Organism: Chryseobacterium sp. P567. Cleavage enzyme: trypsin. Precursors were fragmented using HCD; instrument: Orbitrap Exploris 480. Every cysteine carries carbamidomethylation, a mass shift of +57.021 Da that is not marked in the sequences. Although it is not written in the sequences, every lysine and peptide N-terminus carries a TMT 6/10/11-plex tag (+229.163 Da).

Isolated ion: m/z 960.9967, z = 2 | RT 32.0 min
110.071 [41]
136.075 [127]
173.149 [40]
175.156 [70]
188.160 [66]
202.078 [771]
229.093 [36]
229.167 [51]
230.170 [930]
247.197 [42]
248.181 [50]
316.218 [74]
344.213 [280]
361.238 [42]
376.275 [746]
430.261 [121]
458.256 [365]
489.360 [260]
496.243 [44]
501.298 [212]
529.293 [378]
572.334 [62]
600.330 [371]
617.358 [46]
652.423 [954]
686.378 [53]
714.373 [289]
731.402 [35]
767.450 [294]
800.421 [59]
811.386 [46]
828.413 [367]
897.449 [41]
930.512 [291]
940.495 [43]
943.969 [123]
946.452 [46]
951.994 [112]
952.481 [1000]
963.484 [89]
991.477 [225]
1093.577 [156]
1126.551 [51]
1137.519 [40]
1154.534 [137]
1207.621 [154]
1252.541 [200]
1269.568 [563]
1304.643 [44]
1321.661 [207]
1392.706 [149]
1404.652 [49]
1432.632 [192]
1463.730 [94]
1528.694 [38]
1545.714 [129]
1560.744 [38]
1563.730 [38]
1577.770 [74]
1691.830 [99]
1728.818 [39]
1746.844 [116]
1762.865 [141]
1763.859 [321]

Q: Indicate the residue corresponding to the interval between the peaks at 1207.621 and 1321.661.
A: The gap comes to 114.040. The residue that fits is asparagine (N), residue mass 114.043.

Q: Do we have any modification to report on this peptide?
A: No reportable modification.

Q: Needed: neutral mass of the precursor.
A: Subtract 1.00728 from the m/z and multiply the result by 2: 1919.979 Da.

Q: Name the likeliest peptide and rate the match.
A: NNAANNYYDYLK (very strong, 99%)

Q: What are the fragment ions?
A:
136.08,immonium Y
229.09,internal NN
230.17,intact tag
316.22,a1
344.21,b1
376.28,y1
430.26,a2
458.26,b2
489.36,y2
501.30,a3
529.29,b3
572.33,a4
600.33,b4
652.42,y3
686.38,a5
714.37,b5
767.45,y4
800.42,a6
811.39,b6-NH3
828.41,b6
930.51,y5
951.99,p-H2O++
952.48,p-NH3++
963.48,a7
991.48,b7
1093.58,y6
1126.55,a8
1137.52,b8-NH3
1154.53,b8
1207.62,y7
1252.54,b9-NH3
1269.57,b9
1304.64,y8-NH3
1321.66,y8
1392.71,y9
1432.63,b10
1463.73,y10
1528.69,b11-NH3
1545.71,b11
1560.74,y11-NH3
1577.77,y11

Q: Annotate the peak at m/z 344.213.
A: m/z 344.213 = b1; the first residue (N), charge 1+.

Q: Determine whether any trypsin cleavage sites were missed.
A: None.